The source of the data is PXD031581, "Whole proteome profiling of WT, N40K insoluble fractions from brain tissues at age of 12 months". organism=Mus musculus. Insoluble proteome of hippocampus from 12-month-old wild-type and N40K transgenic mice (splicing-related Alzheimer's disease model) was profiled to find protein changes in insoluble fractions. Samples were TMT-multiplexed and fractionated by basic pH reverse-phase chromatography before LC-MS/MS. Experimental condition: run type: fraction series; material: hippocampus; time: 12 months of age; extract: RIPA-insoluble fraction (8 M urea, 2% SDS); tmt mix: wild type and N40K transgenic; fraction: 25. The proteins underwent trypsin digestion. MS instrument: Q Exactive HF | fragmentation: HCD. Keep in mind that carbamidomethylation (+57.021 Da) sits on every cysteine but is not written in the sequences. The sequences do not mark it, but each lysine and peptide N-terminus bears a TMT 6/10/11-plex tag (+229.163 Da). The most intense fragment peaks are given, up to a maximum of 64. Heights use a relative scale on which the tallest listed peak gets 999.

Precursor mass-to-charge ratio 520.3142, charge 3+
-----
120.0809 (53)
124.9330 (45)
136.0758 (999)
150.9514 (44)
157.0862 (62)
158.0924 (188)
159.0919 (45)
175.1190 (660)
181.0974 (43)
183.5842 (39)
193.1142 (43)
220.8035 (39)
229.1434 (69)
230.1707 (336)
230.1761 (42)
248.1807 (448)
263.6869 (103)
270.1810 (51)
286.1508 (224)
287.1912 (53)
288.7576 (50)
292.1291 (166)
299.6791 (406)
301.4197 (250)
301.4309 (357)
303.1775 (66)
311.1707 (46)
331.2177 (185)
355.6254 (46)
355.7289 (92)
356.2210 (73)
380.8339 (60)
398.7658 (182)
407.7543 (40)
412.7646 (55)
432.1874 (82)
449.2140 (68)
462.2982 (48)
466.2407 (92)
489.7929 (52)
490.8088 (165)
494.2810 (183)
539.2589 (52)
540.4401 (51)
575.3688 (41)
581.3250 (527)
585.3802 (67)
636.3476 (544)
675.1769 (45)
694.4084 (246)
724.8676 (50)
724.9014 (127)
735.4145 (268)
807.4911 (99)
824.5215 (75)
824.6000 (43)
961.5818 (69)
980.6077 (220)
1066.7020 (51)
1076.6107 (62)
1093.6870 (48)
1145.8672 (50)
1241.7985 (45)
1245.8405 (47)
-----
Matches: {"PRDLLVGIYQR": "99%"}
Modifications: only the fixed ones | Molecular formula: C68[13C]4H120N19[15N]O18 | Theoretical neutral mass: 1557.9194 Da | Precursor mass error: +0.9 ppm | Cleavages seen: 9 of 10 | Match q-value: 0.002 | From protein: IQ motif and SEC7 domain-containing protein 2 (Iqsec2, Q5DU25) | Protein positions: 915-925 | Organism: Mus musculus | Precursor neutral mass: 1557.921 Da | Termini: one end was not made by the enzyme | Residues the ladder does not order: P1-R2
Peaks accounted for: 136.0758: immonium Y; 175.1190: y1; 636.3476: y5; 581.3250: b3-NH3; 299.6791: b3++; 230.1707: tag ion; 735.4145: y6; 694.4084: b4-NH3; 286.1508: y2-NH3; 980.6077: b7; 158.0924: y1-NH3; 292.1291: internal-YQ; 490.8088: b7++; 807.4911: b5-NH3; 466.2407: y3; 824.5215: b5; 356.2210: b4++; 961.5818: y8; 449.2140: y3-NH3; 303.1775: y2; 1076.6107: y9; 412.7646: b5++; 270.1810: internal-LVG; 1093.6870: b8; 462.2982: b6++